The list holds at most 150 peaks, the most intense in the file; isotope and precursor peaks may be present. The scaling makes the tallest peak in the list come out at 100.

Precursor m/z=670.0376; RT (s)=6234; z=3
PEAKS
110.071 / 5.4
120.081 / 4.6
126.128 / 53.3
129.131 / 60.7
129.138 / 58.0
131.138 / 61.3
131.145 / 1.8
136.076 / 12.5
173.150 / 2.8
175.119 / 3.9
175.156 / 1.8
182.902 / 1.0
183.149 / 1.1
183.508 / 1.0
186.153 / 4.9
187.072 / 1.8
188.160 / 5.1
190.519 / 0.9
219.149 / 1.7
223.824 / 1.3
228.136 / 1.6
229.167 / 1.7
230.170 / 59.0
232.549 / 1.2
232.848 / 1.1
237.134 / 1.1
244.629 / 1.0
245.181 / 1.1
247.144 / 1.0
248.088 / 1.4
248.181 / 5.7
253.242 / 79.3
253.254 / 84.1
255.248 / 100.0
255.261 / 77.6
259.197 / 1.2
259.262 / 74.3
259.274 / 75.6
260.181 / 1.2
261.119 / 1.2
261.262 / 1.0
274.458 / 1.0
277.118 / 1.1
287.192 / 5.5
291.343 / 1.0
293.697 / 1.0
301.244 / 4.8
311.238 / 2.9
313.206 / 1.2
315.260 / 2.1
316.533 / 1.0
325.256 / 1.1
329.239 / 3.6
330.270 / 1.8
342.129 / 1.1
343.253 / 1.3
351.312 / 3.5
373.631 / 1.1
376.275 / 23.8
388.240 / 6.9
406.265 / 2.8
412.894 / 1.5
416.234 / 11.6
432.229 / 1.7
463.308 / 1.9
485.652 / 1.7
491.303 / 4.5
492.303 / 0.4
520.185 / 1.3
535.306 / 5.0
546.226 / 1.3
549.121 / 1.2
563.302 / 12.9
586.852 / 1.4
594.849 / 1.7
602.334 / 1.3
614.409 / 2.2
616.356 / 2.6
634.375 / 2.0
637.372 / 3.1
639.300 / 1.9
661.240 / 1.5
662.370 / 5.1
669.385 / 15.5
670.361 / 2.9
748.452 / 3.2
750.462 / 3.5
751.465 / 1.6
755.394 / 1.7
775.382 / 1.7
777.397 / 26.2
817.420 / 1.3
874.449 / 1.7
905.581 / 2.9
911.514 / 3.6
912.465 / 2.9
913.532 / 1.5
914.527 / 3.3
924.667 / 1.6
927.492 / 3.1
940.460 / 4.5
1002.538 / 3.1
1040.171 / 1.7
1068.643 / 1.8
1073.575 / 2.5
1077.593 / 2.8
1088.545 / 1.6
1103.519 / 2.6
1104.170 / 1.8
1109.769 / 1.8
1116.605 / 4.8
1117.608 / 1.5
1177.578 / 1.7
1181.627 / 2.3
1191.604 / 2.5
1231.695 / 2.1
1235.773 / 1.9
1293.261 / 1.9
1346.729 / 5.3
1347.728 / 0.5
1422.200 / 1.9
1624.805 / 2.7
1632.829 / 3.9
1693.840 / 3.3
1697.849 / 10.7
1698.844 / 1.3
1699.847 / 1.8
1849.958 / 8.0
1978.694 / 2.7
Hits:
#1 [+229.1629]-GEFVDYYGK[+229.1629]DK[+229.1629], very high, 99%
PTMs: a TMT 6/10/11-plex tag on the N-terminus, a TMT 6/10/11-plex tag on K9 and a TMT 6/10/11-plex tag on K11 | Calculated mass: 2007.0922 Da | Share of listed intensity explained: 38% | Protein match: Protein SCO1/2 (MGAL_10B071548, A0A8B6FNK2) | Taxon: Mytilus galloprovincialis | Order not fixed by the main ion series: G8-K9
Fragment assignments:
120.081 → imm F
126.128 → tag reporter
129.131 → tag reporter
129.138 → tag reporter
131.138 → tag reporter
131.145 → tag reporter
136.076 → imm Y
230.170 → tag ion
259.197 → a1
287.192 → b1
376.275 → y1
388.240 → a2
416.234 → b2
491.303 → y2
492.303 → y2 13C
535.306 → a3
563.302 → b3
616.356 → y6(2+)
634.375 → a4
662.370 → b4
777.397 → b5
905.581 → y4
912.465 → a6
940.460 → b6
1068.643 → y5
1103.519 → b7
1346.729 → y7
1347.728 → y7 13C
1632.829 → b10

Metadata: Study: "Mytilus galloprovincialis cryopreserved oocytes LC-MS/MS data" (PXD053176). The sample material stems from Mytilus galloprovincialis. Digest: trypsin. MS used: LTQ Orbitrap Elite.